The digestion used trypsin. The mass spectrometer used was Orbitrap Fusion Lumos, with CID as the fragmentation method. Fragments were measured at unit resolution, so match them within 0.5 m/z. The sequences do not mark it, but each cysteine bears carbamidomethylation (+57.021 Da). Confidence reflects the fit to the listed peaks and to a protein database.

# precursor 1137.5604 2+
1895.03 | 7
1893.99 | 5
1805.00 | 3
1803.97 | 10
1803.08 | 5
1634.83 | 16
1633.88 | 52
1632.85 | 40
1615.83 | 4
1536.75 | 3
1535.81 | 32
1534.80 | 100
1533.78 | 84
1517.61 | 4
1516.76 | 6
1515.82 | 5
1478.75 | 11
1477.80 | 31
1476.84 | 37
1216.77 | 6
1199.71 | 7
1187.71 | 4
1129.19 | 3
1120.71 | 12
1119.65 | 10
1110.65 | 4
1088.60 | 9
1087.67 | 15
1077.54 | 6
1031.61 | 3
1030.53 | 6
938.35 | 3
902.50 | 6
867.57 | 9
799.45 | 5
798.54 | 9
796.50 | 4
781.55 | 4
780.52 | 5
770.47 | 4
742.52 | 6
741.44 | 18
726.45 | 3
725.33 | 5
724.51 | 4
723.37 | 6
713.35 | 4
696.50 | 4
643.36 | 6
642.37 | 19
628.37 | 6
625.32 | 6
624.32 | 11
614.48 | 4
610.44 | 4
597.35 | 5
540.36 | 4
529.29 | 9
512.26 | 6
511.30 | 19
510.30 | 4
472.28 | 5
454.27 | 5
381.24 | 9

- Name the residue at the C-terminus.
  Lysine (K).

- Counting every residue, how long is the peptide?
  22 residues.

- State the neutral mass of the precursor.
  Mass (neutral) 2273.106 Da, computed as (m/z − 1.00728) × 2.

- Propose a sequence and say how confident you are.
  SAELAGIVGPYEGYAANTEPHK
Est. probability: 99%

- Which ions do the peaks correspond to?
  381.24 -> y(3); 510.30 -> y(4); 725.33 -> y(6); 796.50 -> y(7); 1030.53 -> y(9); 1087.67 -> y(10); 1476.84 -> y(13); 1533.78 -> y(14); 1632.85 -> y(15); 1803.08 -> y(17); 472.28 -> b(5); 529.29 -> b(6); 642.37 -> b(7); 741.44 -> b(8); 798.54 -> b(9); 1187.71 -> b(12); 1893.99 -> b(19); 1199.71 -> y(11)-NH3; 1515.82 -> y(14)-H2O; 1516.76 -> y(14)-NH3; 1615.83 -> y(15)-NH3; 454.27 -> b(5)-H2O; 511.30 -> b(6)-H2O; 624.32 -> b(7)-H2O; 723.37 -> b(8)-H2O; 780.52 -> b(9)-H2O; 614.48 -> a(7); 770.47 -> a(9); 867.57 -> y(8) or a(10); 512.26 -> b(6)-H2O iso1; 625.32 -> b(7)-H2O iso1; 643.36 -> b(7) iso1; 726.45 -> y(6) iso1; 742.52 -> b(8) iso1; 799.45 -> b(9) iso1; 1031.61 -> y(9) iso1; 1088.60 -> y(10) iso1; 1477.80 -> y(13) iso1; 1517.61 -> y(14)-NH3 iso1; 1534.80 -> y(14) iso1

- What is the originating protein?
  Vitamin B12-dependent ribonucleotide reductase (H641_01046, U1FF72), residues 470 to 491.

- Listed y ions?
  y3, y4, y6, y7, y9, y10, y13, y14, y15 and y17.